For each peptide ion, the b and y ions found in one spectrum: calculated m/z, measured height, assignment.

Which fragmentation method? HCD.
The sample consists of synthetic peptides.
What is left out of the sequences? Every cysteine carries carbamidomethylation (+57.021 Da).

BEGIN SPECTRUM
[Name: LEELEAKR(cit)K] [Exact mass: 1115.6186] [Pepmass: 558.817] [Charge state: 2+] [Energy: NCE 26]
m/z | Intensität | Zuordnung
---: | ---: | ---:
147.113 | 71 | y1+
243.134 | 100 | b2+
304.198 | 12 | y2+
372.177 | 60 | b3+
373.232 | 3 | y6++
432.293 | 9 | y3+
437.753 | 55 | y7++
485.261 | 14 | b4+
502.275 | 42 | y8++
503.330 | 22 | y4+
614.303 | 3 | b5+
632.373 | 40 | y5+
745.457 | 36 | y6+
813.435 | 8 | b7+
874.499 | 59 | y7+
970.520 | 11 | b8+
1003.542 | 9 | y8+
END SPECTRUM

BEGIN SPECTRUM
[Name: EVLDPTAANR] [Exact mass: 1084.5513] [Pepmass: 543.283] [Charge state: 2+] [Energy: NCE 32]
m/z | Intensität | Zuordnung
---: | ---: | ---:
175.119 | 4 | y1+
229.118 | 26 | b2+
289.162 | 1 | y2+
315.172 | 20 | y6++
342.202 | 1 | b3+
360.199 | 4 | y3+
372.685 | 1 | y7++
431.236 | 8 | y4+
457.229 | 1 | b4+
532.284 | 9 | y5+
629.337 | 100 | y6+
726.367 | 1 | b7+
744.363 | 21 | y7+
857.448 | 19 | y8+
END SPECTRUM

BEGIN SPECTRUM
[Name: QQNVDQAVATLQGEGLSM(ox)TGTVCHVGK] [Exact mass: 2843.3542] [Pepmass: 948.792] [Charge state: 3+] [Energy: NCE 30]
m/z | Intensität | Zuordnung
---: | ---: | ---:
204.134 | 54 | y2+
257.124 | 36 | b2+
303.203 | 39 | y3+
371.167 | 46 | b3+
440.262 | 25 | y4+
596.776 | 21 | y11++
600.292 | 100 | y5+
653.318 | 29 | y12++
681.829 | 36 | y13++
699.361 | 32 | y6+
774.861 | 39 | y15++
784.358 | 39 | b7+
838.890 | 25 | y16++
857.430 | 71 | y8+
895.432 | 21 | y17++
945.956 | 21 | y18++
954.464 | 39 | b9+
958.477 | 54 | y9+
981.475 | 54 | y19++
1031.009 | 43 | y20++
1066.527 | 54 | y21++
1105.513 | 32 | y10+
1188.070 | 61 | y23++
1192.545 | 82 | y11+
1362.650 | 46 | y13+
1548.714 | 57 | y15+
1676.773 | 25 | y16+
END SPECTRUM

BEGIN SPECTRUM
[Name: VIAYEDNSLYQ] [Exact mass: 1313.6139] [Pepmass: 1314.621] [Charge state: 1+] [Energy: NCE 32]
m/z | Intensität | Zuordnung
---: | ---: | ---:
147.076 | 26 | y1+
213.160 | 69 | b2+
284.197 | 100 | b3+
310.140 | 53 | y2+
423.224 | 5 | y3+
447.260 | 26 | b4+
510.256 | 4 | y4+
576.303 | 16 | b5+
624.299 | 3 | y5+
691.330 | 16 | b6+
805.373 | 11 | b7+
892.405 | 37 | b8+
END SPECTRUM

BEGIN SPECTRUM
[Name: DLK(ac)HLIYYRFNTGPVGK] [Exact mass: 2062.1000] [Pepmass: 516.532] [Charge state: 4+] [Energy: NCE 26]
m/z | Intensität | Zuordnung
---: | ---: | ---:
147.113 | 2 | y1+
204.134 | 6 | y2+
229.118 | 5 | b2+
325.187 | 1 | b5++
381.729 | 2 | b6++
399.224 | 2 | b3+
400.255 | 6 | y4+
434.559 | 2 | y11+++
457.277 | 3 | y5+
488.272 | 3 | y9++
536.283 | 8 | b4+
555.635 | 11 | y14+++
569.804 | 17 | y10++
612.337 | 100 | y15+++
649.367 | 12 | b5+
650.032 | 6 | y16+++
651.336 | 66 | y11++
707.878 | 14 | y12++
753.399 | 3 | b11++
762.451 | 4 | b6+
764.420 | 9 | y13++
832.433 | 6 | b13++
832.949 | 5 | y14++
END SPECTRUM

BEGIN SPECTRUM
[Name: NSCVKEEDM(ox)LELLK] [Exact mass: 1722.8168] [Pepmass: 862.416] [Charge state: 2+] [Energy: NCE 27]
m/z | Intensität | Zuordnung
---: | ---: | ---:
147.113 | 52 | y1+
202.082 | 20 | b2+
260.197 | 79 | y2+
362.113 | 97 | b3+
373.281 | 67 | y3+
461.181 | 53 | b4+
502.324 | 23 | y4+
555.216 | 30 | b9++
589.276 | 10 | b5+
611.758 | 28 | b10++
615.408 | 6 | y5+
632.329 | 17 | y10++
676.279 | 100 | b11++
681.863 | 15 | y11++
718.319 | 36 | b6+
732.821 | 48 | b12++
761.878 | 87 | y12++
762.443 | 86 | y6+
789.363 | 10 | b13++
805.394 | 57 | y13++
847.361 | 26 | b7+
877.470 | 24 | y7+
962.388 | 88 | b8+
1006.513 | 41 | y8+
1109.424 | 18 | b9+
1135.555 | 95 | y9+
1222.508 | 8 | b10+
1263.650 | 98 | y10+
1351.550 | 40 | b11+
1362.719 | 34 | y11+
1464.635 | 31 | b12+
1522.749 | 7 | y12+
1577.719 | 19 | b13+
END SPECTRUM

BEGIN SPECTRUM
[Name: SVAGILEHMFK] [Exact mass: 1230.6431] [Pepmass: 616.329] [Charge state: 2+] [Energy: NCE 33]
m/z | Intensität | Zuordnung
---: | ---: | ---:
147.113 | 28 | y1+
187.108 | 91 | b2+
258.145 | 21 | b3+
294.181 | 15 | y2+
315.166 | 33 | b4+
402.707 | 5 | y6++
425.222 | 14 | y3+
428.250 | 6 | b5+
459.249 | 10 | y7++
487.760 | 18 | y8++
523.279 | 45 | y9++
562.281 | 31 | y4+
572.813 | 4 | y10++
691.323 | 25 | y5+
804.407 | 64 | y6+
807.436 | 4 | b8+
917.491 | 16 | y7+
938.476 | 3 | b9+
974.513 | 49 | y8+
1045.550 | 100 | y9+
END SPECTRUM